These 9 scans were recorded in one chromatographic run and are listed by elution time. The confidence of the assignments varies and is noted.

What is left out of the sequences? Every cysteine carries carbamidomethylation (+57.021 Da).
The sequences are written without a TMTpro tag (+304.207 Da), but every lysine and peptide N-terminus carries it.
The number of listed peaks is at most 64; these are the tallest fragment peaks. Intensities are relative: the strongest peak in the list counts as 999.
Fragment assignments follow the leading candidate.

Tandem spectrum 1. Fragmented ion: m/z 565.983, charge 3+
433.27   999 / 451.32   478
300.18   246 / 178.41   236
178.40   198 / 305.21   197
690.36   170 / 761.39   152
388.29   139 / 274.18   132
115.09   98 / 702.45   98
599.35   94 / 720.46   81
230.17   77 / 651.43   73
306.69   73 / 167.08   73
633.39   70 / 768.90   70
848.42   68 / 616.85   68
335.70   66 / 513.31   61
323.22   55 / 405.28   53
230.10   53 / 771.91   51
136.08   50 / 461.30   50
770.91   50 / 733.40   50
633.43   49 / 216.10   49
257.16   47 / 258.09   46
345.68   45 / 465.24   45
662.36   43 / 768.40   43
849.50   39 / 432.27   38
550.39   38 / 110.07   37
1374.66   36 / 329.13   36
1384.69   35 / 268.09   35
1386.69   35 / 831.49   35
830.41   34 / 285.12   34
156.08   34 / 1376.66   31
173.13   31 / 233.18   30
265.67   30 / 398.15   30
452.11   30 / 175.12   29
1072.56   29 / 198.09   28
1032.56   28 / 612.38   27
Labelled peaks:
433.27  b(1)
451.32  y(1)
305.21  cleaved tag
690.36  b(3)
761.39  b(4)
702.45  y(4)-H2O
720.46  y(4)
651.43  y(3)
848.42  b(5)
405.28  a(1)
230.10  internal-PC-CO
733.40  a(4)
633.43  y(3)-H2O
216.10  internal-SQ
258.09  internal-PC
662.36  a(3)
329.13  internal-PCA
831.49  y(5)-NH3
830.41  b(5)-H2O
285.12  internal-SQS[Dehydrated]
198.09  internal-QS[Dehydrated]
Proposed peptide: QPCASQS[Dehydrated]SLK - 70%; else QPCASQSS[Dehydrated]LK - 20%
Organism: Homo sapiens | Precursor neutral mass: 1694.927 Da

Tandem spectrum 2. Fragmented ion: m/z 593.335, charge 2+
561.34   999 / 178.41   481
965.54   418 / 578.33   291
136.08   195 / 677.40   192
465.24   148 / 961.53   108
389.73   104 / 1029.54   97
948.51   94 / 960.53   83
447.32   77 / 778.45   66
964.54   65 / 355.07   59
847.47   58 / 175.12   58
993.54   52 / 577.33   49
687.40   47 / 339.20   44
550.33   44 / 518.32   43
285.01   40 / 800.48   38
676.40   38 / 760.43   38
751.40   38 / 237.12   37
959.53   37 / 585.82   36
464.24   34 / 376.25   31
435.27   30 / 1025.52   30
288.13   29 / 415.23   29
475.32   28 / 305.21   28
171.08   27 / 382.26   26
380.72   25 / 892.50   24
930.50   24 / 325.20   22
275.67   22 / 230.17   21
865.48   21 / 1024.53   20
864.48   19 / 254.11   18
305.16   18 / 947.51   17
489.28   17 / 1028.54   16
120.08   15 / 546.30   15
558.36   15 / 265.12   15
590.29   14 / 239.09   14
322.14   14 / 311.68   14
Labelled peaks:
561.34  parent-CH4SO²⁺
677.40  y(5)
175.12  y(1)
993.54  b(6)-H2O
687.40  b(4)-CH4SO
339.20  y(5)²⁺
800.48  b(5)-CH4SO
751.40  b(4)
435.27  y(3)
305.21  cleaved tag
864.48  b(5)
305.16  y(2)-NH3
120.08  Imm-F
546.30  y(4)-H2O
558.36  b(3)-CH4SO
Proposed peptide: M[Oxidation]GLELFR - 45%
Precursor neutral mass: 1184.655 Da

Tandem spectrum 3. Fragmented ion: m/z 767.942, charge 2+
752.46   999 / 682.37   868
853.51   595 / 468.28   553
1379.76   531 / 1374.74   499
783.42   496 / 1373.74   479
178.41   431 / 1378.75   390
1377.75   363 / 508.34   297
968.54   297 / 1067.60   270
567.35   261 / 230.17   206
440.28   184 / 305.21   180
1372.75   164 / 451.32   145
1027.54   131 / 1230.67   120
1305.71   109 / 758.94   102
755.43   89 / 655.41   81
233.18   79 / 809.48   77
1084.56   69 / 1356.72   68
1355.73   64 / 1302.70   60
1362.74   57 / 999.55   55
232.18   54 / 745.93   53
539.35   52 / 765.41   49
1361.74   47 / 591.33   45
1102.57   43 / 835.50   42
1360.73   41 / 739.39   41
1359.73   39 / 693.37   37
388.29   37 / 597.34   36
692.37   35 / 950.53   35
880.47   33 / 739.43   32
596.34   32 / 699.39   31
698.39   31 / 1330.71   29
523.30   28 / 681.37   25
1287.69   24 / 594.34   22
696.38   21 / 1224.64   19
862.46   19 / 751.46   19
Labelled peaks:
752.46  y(4)
682.37  b(3)
853.51  y(5)
468.28  b(1)
783.42  b(4)
508.34  y(2)
968.54  y(6)
1067.60  y(7)
567.35  b(2)
440.28  a(1)
305.21  cleaved tag
451.32  y(1)
1027.54  b(6)
758.94  parent-H2O²⁺
755.43  a(4)
655.41  y(3)
1084.56  b(7)
999.55  a(6)
539.35  a(2)
765.41  b(4)-H2O
835.50  y(5)-H2O
950.53  y(6)-H2O
880.47  b(5)
862.46  b(5)-H2O
Proposed peptide: YVDTPFGK - 99%
Organism: Homo sapiens | Precursor neutral mass: 1533.869 Da | Order not shown by the fragments: none

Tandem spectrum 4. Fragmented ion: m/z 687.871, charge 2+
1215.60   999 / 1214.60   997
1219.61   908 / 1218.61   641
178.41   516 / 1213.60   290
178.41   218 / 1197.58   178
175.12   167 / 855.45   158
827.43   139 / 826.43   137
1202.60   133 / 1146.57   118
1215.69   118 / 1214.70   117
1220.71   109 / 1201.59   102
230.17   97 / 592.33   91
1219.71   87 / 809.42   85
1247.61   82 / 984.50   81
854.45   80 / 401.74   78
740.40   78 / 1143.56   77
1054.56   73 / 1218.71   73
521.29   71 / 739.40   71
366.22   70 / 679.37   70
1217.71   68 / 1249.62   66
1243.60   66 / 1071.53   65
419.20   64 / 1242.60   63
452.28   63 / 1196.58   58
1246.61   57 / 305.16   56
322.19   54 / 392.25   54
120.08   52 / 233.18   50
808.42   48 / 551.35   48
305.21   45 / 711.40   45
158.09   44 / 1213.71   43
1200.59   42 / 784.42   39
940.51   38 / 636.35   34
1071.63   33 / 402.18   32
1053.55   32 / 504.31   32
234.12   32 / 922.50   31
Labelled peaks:
175.12  y(1)
827.43  b(5) isotope
826.43  b(5)
592.33  b(3)
854.45  y(7)
521.29  b(2)
739.40  b(4)
419.20  y(3)-NH3
305.16  y(2)-NH3
322.19  y(2)
392.25  b(1)
120.08  Imm-F
808.42  b(5)-H2O
305.21  cleaved tag
711.40  a(4)
158.09  y(1)-NH3
636.35  y(5)
1053.55  b(7)
Proposed peptide: SEAFSINFR - 90%
Organism: Bos taurus | Precursor neutral mass: 1373.727 Da | Order not shown by the fragments: I6-N7

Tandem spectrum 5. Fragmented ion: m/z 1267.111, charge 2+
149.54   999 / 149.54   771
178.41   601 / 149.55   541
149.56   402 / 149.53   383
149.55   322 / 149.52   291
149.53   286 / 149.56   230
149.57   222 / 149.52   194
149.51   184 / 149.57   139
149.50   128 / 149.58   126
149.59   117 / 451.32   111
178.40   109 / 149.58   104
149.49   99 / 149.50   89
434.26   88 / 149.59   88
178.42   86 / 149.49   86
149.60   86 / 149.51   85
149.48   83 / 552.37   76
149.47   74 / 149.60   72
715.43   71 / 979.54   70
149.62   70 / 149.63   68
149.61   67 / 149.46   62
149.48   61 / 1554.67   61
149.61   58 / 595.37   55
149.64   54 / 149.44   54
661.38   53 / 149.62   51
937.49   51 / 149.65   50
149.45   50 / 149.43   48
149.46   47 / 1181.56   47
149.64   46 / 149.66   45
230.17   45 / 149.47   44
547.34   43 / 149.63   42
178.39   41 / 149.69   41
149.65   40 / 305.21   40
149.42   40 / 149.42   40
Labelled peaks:
451.32  y(1)
434.26  b(1)
552.37  y(2)
715.43  y(3)
979.54  y(5)
1554.67  b(10)
661.38  b(3)
937.49  b(5)
1181.56  b(7)
547.34  b(2)
305.21  cleaved tag
Proposed peptide: ELNFEEDEEDTYYTK - 90%
Organism: Homo sapiens | Precursor neutral mass: 2532.207 Da | Order not shown by the fragments: F4-E5, E6-D7, E8-D10, T11-Y12

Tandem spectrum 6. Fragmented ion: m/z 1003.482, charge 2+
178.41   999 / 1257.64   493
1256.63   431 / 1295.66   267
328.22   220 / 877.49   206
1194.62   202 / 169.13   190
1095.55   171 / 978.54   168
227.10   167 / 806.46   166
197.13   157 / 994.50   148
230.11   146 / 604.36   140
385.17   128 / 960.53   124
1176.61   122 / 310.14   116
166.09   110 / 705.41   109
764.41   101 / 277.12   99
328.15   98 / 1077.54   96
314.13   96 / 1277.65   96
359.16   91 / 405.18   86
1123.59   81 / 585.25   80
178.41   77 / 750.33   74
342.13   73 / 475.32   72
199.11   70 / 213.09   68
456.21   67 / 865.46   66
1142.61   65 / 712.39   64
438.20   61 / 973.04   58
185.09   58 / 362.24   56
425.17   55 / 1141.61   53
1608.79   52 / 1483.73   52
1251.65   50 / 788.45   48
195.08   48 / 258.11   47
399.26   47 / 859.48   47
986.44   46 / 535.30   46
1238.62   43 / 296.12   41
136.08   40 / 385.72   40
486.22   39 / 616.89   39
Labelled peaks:
1257.64  b(9) isotope
1256.63  b(9)
877.49  b(6)
978.54  b(7)
806.46  b(5)
604.36  b(3)
960.53  b(7)-H2O
310.14  internal-PET-H2O
166.09  y(1)
705.41  b(4)
277.12  y(2)-H2O
328.15  internal-PET
359.16  internal-ETQ
405.18  y(3)-H2O
1123.59  b(8)-H2O
585.25  internal-PETQE
750.33  y(6)
342.13  internal-DPE
475.32  b(2)
456.21  internal-PETQ
1142.61  b(8) isotope
362.24  b(1)
1141.61  b(8)
788.45  b(5)-H2O
859.48  b(6)-H2O
1238.62  b(9)-H2O
136.08  Imm-Y
Proposed peptide: GLETTATYDPETQEF - 99%
Organism: Homo sapiens | Precursor neutral mass: 2004.949 Da | Order not shown by the fragments: P10-E14

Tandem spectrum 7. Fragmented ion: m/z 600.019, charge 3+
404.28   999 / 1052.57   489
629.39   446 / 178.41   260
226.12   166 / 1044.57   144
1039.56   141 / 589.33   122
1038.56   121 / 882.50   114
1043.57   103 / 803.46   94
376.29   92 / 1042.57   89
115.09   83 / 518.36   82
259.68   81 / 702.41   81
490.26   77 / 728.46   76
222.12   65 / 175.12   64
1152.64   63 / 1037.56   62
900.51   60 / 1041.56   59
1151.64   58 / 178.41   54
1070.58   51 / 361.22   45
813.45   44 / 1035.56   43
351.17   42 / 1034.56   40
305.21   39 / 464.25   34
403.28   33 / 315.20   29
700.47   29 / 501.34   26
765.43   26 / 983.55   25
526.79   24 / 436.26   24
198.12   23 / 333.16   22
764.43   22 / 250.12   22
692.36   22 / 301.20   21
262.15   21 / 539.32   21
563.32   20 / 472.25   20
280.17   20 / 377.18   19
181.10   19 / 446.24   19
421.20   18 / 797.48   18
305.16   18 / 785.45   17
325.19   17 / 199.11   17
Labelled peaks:
404.28  b(1)
1052.57  y(10)-H2O
629.39  b(3)
226.12  internal-PQ
589.33  y(5)
882.50  y(8)-H2O
803.46  y(7)
376.29  a(1)
702.41  y(6)
490.26  y(4)
728.46  b(4)
175.12  y(1)
1152.64  y(11)-H2O isotope
900.51  y(8)
1151.64  y(11)-H2O
1070.58  y(10)
361.22  y(3)
305.21  cleaved tag
700.47  a(4)
501.34  b(2)
983.55  y(9)
526.79  y(10)-H2O²⁺
198.12  internal-PQ-CO
262.15  y(2)
472.25  y(4)-H2O
181.10  internal-T[Dehydrated]P
797.48  b(5)-H2O
785.45  y(7)-H2O
325.19  internal-PQV
199.11  internal-PT
Proposed peptide: VPQVST[Dehydrated]PTLVEVSR - 70%; else VPQVS[Dehydrated]TPTLVEVSR - 20%
Precursor neutral mass: 1797.035 Da

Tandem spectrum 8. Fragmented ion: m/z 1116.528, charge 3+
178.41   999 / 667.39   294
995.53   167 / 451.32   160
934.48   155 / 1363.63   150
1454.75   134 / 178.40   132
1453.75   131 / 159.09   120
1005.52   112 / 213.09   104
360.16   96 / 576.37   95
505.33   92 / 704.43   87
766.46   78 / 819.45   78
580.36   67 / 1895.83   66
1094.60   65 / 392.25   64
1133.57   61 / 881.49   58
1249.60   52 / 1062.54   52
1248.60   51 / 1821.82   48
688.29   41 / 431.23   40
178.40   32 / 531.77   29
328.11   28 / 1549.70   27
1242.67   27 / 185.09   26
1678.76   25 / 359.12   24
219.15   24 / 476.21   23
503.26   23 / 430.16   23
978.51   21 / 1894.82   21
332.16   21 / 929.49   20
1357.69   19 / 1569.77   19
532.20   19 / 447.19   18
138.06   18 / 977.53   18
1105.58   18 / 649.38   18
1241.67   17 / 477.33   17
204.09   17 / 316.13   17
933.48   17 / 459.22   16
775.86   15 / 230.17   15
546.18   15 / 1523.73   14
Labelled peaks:
667.39  y(3)
995.53  y(6)
451.32  y(1)
934.48  b(6)
1363.63  b(11)
1454.75  y(10) isotope
1453.75  y(10)
159.09  Imm-W
1005.52  b(7)
213.09  internal-DP
360.16  internal-PDF
576.37  b(3)
505.33  b(2)
704.43  b(4)
766.46  y(4)
819.45  b(5)
580.36  y(2)
1094.60  y(7)
392.25  b(1)
1133.57  b(9)
881.49  y(5)
1249.60  b(10) isotope
1062.54  b(8)
1248.60  b(10)
688.29  internal-PDFVND
328.11  internal-DPD
1549.70  b(12)
1242.67  y(8) isotope
185.09  internal-DP-CO
1678.76  b(13)
359.12  internal-QDD
476.21  internal-DFVN
430.16  internal-AQDD
978.51  y(6)-NH3
1894.82  b(15)
532.20  internal-DWET
977.53  y(6)-H2O
1105.58  a(9)
649.38  y(3)-H2O
1241.67  y(8)
477.33  a(2)
316.13  internal-WE
459.22  internal-PDFV
546.18  internal-DDWE
Proposed peptide: SIAQDDAGADDWETDPDFVNDVSEK - 99%
Organism: Homo sapiens | Precursor neutral mass: 3346.562 Da | Order not shown by the fragments: T14-D15, P16-D17

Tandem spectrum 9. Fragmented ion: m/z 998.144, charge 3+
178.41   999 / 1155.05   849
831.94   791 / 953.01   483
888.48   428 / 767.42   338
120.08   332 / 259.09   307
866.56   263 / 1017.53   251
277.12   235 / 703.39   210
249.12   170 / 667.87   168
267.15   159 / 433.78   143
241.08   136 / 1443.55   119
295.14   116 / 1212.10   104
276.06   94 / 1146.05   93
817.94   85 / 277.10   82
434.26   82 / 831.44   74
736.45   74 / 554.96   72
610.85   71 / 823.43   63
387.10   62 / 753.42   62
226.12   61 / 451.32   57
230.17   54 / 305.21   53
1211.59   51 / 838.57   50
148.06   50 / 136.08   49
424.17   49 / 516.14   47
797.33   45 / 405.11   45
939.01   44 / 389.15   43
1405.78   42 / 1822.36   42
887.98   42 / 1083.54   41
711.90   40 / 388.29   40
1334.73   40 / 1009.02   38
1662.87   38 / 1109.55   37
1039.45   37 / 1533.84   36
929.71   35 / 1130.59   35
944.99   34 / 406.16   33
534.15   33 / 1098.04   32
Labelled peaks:
1155.05  b(14)²⁺
831.94  b(9)²⁺
953.01  b(11)²⁺
888.48  b(10)²⁺
767.42  b(8)²⁺
120.08  Imm-F
259.09  y(2)-H2O
866.56  b(2)
1017.53  b(12)²⁺
277.12  internal-FE
703.39  b(7)²⁺
249.12  internal-FE-CO
667.87  b(6)²⁺
267.15  internal-FF-CO
433.78  b(2)²⁺
295.14  internal-FF
1212.10  b(15)²⁺ isotope
276.06  internal-CD
1146.05  b(14)-H2O²⁺
277.10  y(2)
434.26  b(1)
610.85  b(5)²⁺
823.43  b(9)-NH3²⁺
387.10  internal-ECD-H2O
305.21  cleaved tag
1211.59  b(15)²⁺
838.57  a(2)
148.06  y(1)
424.17  y(3)
405.11  internal-ECD
389.15  internal-CDI
1405.78  b(7)
1334.73  b(6)
1009.02  b(12)-NH3²⁺
1662.87  b(9)
1533.84  b(8)
406.16  y(3)-H2O
534.15  internal-EECD
Proposed peptide: EKPPCNAQELEECDIFFEE - 99%
Organism: Homo sapiens | Precursor neutral mass: 2991.410 Da | Order not shown by the fragments: P3-C5, C13-D14

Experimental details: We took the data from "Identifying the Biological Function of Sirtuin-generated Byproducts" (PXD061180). Taxon: Homo sapiens. The study asks whether O-acetyl-ADP-ribose, a byproduct of sirtuin deacetylation, and related metabolites bind proteins. HCT116 cell lysates were treated with water or each metabolite, heated over a temperature gradient, and the soluble proteome was quantified in one TMTpro multiplex using a proteome integral solubility (PISA) assay. The runs are basic reversed-phase fractions of that single multiplex. Sample conditions: strain: HCT116; material: cell lysate; extract: soluble fraction after 48-58 °C heat gradient; multiplexed treatments: water control, O-acetyl-ADP-ribose, ADP-ribose, nicotinamide, NAD, AMP (1 mM each). The proteins had been digested by trypsin. Mass spectrometer Orbitrap Fusion Lumos, fragmentation HCD.